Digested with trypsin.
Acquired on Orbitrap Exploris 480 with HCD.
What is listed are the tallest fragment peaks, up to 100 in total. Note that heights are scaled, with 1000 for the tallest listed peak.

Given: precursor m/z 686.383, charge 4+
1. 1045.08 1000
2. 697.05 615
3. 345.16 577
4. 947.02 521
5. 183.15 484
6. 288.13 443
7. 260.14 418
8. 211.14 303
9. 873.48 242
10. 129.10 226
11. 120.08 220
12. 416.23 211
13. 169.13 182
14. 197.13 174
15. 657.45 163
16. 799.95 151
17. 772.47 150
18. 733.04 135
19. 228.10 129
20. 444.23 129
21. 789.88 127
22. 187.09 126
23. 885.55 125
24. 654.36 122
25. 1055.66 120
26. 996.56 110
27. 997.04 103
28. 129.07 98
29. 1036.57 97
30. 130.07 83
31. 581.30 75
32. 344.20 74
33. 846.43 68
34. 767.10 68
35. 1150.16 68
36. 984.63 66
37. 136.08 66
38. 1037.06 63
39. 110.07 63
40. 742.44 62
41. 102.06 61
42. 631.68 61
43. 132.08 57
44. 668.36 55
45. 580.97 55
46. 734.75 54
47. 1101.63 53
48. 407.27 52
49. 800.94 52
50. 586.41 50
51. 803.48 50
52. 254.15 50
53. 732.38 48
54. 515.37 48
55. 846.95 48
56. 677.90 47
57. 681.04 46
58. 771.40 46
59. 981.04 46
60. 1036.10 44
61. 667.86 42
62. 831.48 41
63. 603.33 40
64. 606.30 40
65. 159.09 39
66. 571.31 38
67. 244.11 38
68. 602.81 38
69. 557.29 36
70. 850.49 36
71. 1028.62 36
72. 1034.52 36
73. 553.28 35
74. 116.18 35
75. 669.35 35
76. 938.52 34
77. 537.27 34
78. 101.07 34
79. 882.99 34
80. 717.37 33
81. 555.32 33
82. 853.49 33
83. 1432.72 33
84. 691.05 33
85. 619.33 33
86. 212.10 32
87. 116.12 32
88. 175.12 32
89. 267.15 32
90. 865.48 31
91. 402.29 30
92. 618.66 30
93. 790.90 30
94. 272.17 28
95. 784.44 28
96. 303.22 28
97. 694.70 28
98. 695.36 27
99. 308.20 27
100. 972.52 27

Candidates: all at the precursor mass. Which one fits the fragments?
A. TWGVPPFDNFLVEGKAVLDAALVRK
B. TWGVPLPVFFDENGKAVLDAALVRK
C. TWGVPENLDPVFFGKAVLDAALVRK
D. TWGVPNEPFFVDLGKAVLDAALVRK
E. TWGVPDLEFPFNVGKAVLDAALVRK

Answer: B
Per candidate, the matched b and y ions number 16 for A, 27 for B, 16 for C, 16 for D and 16 for E.

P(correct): 99%
Ion assignments: y19++ (1045.08) | y19+++ (697.05) | b3 (345.16) | y17++ (947.02) | internal-PL-CO (183.15) | b2 (288.13) | a2 (260.14) | internal-PL (211.14) | y16++ (873.48) | y1-H2O (129.10) | Imm-F (120.08) | a4 (416.23) | internal-VP-CO (169.13) | internal-VP (197.13) | y6 (657.45) | y15++ (799.95) | y7 (772.47) | b4 (444.23) | y8 (885.55) | b6 (654.36) | y10 (1055.66) | y18++ (996.56) | y19-NH3++ (1036.57) | internal-PVF (344.20) | y21+++ (767.10) | y21++ (1150.16) | y9 (984.63) | y14++ (742.44) | Imm-E (102.06) | y17+++ (631.68) | y20+++ (734.75) | y20++ (1101.63) | internal-VPLP (407.27) | y5 (586.41) | internal-GVP (254.15) | y4 (515.37) | y13++ (677.90) | Imm-W (159.09) | internal-WG (244.11) | b8 (850.49) | b19-H2O++ (1034.52) | y17-NH3++ (938.52) | y3 (402.29) | y2 (303.22) | internal-PLP (308.20)